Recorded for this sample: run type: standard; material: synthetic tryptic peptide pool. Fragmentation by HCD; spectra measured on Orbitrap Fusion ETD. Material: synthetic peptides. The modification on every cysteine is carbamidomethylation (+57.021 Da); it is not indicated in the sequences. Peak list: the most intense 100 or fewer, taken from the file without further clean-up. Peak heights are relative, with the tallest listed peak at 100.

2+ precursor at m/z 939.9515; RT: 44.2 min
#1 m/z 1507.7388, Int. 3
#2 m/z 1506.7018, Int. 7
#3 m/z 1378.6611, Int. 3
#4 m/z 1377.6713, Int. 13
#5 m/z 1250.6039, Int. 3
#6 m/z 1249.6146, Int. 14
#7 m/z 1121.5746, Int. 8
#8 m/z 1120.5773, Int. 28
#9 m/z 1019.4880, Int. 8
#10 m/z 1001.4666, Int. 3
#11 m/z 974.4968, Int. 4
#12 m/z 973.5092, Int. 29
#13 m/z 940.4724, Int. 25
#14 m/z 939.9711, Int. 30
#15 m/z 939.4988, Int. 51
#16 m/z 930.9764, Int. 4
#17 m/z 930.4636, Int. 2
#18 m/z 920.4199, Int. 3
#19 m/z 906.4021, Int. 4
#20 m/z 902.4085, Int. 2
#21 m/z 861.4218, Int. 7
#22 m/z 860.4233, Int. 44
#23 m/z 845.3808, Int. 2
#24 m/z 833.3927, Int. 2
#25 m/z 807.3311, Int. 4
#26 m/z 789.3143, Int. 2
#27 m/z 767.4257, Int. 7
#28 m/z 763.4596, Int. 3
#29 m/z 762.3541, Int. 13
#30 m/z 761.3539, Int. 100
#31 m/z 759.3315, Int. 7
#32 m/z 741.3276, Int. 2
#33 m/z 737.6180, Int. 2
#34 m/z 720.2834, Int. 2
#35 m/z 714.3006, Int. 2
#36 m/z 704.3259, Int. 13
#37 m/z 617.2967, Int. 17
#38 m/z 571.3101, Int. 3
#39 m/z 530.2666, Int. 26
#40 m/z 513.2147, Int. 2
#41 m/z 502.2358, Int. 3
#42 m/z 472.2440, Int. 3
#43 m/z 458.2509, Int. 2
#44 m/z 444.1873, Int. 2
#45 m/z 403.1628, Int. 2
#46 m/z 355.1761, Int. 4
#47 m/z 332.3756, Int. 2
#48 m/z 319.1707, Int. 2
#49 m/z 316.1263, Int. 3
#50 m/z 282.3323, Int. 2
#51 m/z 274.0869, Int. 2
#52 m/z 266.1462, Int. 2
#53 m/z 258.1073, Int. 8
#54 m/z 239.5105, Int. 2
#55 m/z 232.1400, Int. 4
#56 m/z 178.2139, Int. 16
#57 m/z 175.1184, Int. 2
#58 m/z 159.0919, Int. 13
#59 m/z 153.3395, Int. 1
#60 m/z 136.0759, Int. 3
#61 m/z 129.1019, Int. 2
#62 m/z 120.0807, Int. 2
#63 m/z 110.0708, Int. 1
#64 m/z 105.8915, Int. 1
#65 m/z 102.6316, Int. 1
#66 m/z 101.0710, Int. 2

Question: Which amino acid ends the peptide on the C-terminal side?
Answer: Residue: arginine (R).

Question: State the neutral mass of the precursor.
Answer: The calculation (m/z − 1.00728) × 2 returns 1877.888 Da.

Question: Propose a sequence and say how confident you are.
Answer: VSWEQEFLVGSSPGGSGR
Match confidence: confident

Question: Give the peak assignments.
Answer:
* 175.1184 = y1
* 232.1400 = y2
* 319.1707 = y3
* 530.2666 = y6
* 617.2967 = y7
* 704.3259 = y8
* 761.3539 = y9
* 860.4233 = y10
* 973.5092 = y11
* 1120.5773 = y12
* 1249.6146 = y13
* 1377.6713 = y14
* 1506.7018 = y15
* 502.2358 = b4
* 759.3315 = b6
* 906.4021 = b7
* 1019.4880 = b8
* 355.1761 = b3-H2O
* 741.3276 = b6-H2O
* 1001.4666 = b8-H2O
* 258.1073 = internal-EQ
* 316.1263 = internal-WE
* 403.1628 = internal-SWE
* 444.1873 = internal-WEQ
* 101.0710 = Q immonium
* 120.0807 = F immonium
* 159.0919 = W immonium
* 762.3541 = y9 13C
* 861.4218 = y10 13C
* 974.4968 = y11 13C
* 1121.5746 = y12 13C
* 1250.6039 = y13 13C
* 1378.6611 = y14 13C

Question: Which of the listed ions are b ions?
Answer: b4, b6, b7 and b8.

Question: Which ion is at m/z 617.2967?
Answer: The m/z 617.2967 peak is y7, meaning the last 7 residues (SPGGSGR), charge 1+.